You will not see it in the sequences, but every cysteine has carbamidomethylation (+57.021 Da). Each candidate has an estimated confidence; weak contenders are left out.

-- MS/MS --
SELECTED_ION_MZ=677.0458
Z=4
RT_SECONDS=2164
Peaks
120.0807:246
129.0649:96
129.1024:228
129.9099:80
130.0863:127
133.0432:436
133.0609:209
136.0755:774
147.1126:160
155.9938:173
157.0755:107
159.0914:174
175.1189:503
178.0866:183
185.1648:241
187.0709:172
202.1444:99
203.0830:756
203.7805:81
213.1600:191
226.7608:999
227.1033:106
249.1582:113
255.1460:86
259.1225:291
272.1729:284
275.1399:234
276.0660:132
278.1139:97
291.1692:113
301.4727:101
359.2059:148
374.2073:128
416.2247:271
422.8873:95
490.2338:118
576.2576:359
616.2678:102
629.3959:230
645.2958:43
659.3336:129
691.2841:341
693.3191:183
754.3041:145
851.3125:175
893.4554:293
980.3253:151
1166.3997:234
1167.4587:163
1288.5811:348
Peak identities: {"y1 +R": 175.1189, "y2 +P": 272.1729, "y3 +S": 359.2059, "y4 +G": 416.2247, "y5 +C": 576.2576, "y6 +D": 691.2841, "y7 +C": 851.3125, "b2 +IV": 213.1600, "y2-NH3": 255.1460, "a2": 185.1648, "imm. C(cam)": 133.0432}
Proposed sequence: IVSPPVCGNELLEMGEECDCGSPR [probable]
Modifications: only the fixed ones; Explained intensity: 27%; Bond coverage: 8 of 23; Source protein: Snake venom metalloproteinase (A0A1L8D5X6); Position in protein: 400-423; Measured neutral mass: 2704.154 Da

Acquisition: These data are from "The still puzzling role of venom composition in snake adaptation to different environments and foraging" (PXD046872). Digestion was done with trypsin. These spectra were measured on Orbitrap Exploris 480.